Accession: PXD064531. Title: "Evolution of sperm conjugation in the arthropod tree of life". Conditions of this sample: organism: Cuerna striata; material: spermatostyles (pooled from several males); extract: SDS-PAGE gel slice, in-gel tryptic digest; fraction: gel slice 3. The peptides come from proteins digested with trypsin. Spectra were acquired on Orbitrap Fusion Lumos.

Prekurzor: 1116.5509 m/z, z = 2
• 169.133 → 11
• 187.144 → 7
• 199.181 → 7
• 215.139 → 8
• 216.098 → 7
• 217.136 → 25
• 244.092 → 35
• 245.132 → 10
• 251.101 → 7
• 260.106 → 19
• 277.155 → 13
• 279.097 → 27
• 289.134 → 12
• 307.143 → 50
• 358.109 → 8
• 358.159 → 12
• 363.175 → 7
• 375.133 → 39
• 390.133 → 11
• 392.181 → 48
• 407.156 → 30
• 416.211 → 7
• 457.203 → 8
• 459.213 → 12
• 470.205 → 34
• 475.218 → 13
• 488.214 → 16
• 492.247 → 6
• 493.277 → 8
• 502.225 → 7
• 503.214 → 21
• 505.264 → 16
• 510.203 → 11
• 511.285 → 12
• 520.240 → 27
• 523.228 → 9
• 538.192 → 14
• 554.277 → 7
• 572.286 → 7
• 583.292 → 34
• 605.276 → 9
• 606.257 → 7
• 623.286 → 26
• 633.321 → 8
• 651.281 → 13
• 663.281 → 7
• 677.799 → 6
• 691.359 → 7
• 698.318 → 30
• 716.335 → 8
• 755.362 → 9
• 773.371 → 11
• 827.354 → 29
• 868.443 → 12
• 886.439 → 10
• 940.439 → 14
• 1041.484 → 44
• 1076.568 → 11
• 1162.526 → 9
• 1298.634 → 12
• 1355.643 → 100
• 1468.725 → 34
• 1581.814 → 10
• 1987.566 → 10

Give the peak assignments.
187.14 (int TL-CO) | 215.14 (int TL) | 216.10 (int GGT) | 217.14 (a2) | 244.09 (int QD) | 245.13 (b2) | 251.10 (int DY-CO) | 260.11 (int MQ) | 277.16 (int YL) | 279.10 (int DY) | 289.13 (y2-H2O) | 307.14 (y2) | 358.16 (int LED) | 375.13 (int MQD) | 392.18 (int DYL) | 407.16 (int QDY) | 470.21 (y3) | 488.21 (b4) | 505.26 (int DYLI) | 520.24 (int QDYL) | 538.19 (int MQDY) | 583.29 (y4) | 623.29 (a5) | 651.28 (b5) | 698.32 (y5) | 827.35 (y6) | 940.44 (y7) | 1041.48 (y8) | 1298.63 (y11) | 1355.64 (y12) | 1468.73 (y13) | 1581.81 (y14)

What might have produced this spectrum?
IMQDYLIGGTVTLEDLYC[Carbamidomethyl]K
Confidence: 99%
Other possibilities: n/a

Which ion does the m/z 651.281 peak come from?
The ion b5 accounts for m/z 651.281: the first 5 residues (IMQDY), charge 1+.

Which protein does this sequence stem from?
Cystatin domain-containing protein (g.24087, A0A1B6F5A4, Cuerna arida), residues 45 to 63; number of other genes with the same peptide: 2.

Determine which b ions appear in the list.
b2, b4 and b5.

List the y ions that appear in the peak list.
y2, y3, y4, y5, y6, y7, y8, y11, y12, y13 and y14.